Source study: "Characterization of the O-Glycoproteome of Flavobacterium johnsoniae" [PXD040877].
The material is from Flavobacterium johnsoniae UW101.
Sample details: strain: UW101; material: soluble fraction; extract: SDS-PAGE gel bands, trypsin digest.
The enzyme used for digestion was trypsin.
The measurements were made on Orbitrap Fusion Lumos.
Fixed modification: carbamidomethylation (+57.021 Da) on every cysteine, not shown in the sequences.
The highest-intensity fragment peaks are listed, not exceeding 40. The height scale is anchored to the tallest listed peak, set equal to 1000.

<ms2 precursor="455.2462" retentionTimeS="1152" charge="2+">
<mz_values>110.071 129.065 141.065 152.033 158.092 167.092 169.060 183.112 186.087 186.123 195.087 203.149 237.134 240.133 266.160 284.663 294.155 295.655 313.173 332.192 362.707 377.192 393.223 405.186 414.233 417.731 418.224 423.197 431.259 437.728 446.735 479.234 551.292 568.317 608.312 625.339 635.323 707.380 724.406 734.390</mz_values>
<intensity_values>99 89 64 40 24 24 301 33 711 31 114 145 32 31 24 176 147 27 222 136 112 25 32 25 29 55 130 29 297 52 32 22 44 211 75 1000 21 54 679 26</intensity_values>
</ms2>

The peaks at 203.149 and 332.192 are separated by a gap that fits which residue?
The gap is 129.043, which matches glutamate (E), residue mass 129.043.

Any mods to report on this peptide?
Yes. On the peptide: dimethylation on R8.

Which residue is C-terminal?
Arginine, R.

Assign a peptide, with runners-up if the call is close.
GQVGHVER(+28.03) (90%)

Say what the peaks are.
y5: 625.339
b2: 186.087
y6: 724.406
b2-NH3: 169.060
y3: 431.259
y5++: 313.173
y4: 568.317
y4++: 284.663
int. VGH: 294.155
y1: 203.149
y2: 332.192
y7-NH3++: 418.224
int. GH: 195.087
y6++: 362.707
Imm-H: 110.071
y5-NH3: 608.312
y7-H2O++: 417.731
y6-NH3: 707.380
y4-NH3: 551.292
prec-NH3++: 446.735
int. HV: 237.134
int. VGHV: 393.223
y1-NH3: 186.123
int. GHVE: 423.197
y3-NH3: 414.233
int. GH-CO: 167.092
a2: 158.092
b5: 479.234

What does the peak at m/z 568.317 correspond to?
m/z 568.317: y4, the last 4 residues (HVER), charge 1+.

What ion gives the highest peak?
Ion: y5. m/z: 625.339. Corresponds to the last 5 residues (GHVER), charge 1+.

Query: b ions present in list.
b2 and b5.